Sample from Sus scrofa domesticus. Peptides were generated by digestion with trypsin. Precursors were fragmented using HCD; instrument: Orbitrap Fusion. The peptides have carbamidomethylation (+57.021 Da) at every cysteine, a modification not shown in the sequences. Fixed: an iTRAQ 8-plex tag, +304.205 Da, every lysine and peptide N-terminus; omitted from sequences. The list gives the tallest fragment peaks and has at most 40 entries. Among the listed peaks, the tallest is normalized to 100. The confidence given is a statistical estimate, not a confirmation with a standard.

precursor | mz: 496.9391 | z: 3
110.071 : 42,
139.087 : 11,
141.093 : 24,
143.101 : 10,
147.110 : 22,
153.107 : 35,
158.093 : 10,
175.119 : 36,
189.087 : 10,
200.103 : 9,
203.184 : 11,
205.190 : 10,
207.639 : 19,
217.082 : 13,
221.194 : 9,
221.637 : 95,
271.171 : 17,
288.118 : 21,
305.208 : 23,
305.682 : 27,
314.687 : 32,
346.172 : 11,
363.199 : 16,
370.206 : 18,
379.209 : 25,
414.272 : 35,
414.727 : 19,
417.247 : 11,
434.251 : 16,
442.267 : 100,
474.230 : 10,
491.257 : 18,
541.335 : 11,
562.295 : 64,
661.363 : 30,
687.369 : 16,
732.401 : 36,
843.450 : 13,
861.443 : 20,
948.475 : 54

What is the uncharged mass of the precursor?
1487.795 Da; that is (m/z − 1.00728) times 3.

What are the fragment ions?
175.119 y1 +R; 363.199 y3 +ST; 491.257 y4 +Q; 562.295 y5 +A; 661.363 y6 +V; 732.401 y7 +A; 861.443 y8 +E; 948.475 y9 +S; 442.267 b1 +H; 221.637 b1++; 541.335 b2 +V; 271.171 b2++; 314.687 b3++ +S; 379.209 b4++ +E; 414.727 b5++ +A; 158.093 y1-NH3; 346.172 y3-NH3; 474.230 y4-NH3; 305.682 b3-H2O++; 370.206 b4-H2O++; 414.272 a1; 189.087 ST internal; 200.103 AQ internal; 217.082 SE internal; 288.118 SEA internal; 110.071 immonium H

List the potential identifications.
* HVSEAVAQSTR 0.99

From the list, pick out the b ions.
b1, b2, b3, b4 and b5.

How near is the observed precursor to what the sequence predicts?
The error is -3.0 ppm, given a calculated m/z of 496.9406.

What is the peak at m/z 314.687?
Identity of m/z 314.687: b3++ - the first 3 residues (HVS), charge 2+.

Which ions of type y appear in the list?
y1, y3, y4, y5, y6, y7, y8 and y9.